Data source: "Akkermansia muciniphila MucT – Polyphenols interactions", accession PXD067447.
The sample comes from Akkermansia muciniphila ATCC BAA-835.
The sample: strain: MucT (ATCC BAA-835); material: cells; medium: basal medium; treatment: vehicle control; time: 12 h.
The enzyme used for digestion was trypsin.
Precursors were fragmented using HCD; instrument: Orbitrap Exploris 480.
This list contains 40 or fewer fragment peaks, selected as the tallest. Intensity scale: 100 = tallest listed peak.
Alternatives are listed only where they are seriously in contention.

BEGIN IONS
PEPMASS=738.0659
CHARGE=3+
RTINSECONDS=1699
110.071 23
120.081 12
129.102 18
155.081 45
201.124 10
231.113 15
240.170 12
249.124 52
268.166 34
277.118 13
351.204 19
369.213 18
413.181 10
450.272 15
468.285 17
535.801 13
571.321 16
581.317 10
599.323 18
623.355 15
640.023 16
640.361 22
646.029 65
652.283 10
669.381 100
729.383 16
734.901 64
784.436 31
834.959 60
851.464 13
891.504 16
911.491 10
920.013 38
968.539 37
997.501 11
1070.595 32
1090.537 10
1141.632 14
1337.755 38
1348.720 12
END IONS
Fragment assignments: 1070.595 = y9; 535.801 = y9^2; 1141.632 = y10; 571.321 = y10^2; 1337.755 = y12; 669.381 = y12^2; 734.901 = y13^2; 784.436 = y14^2; 834.959 = y15^2; 891.504 = y16^2; 920.013 = y17^2; 968.539 = y18^2; 646.029 = y18^3; 277.118 = b2; 129.102 = y1-H2O; 911.491 = y17-NH3^2; 413.181 = b4-H2O; 249.124 = a2; 155.081 = PG internal; 201.124 = TV internal; 268.166 = PGL internal; 369.213 = PGLT internal; 468.285 = PGLTV internal; 599.323 = PGLTVM internal; 120.081 = immonium F
Top candidate: EFPGLTVMPVAPGKRENIEK (confidence 90%)
Modifications: none
Formula: C99H162N26O29S
Theoretical neutral mass: 2211.1722 Da
Explained intensity: 78%
Cleavages seen: 9 of 19
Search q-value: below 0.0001
From protein: Thioredoxin domain-containing protein (Amuc_1635, B2UM11)
Protein's organism: Akkermansia muciniphila
Order not shown by the fragments: E1-F2, P9-V10, P12-K20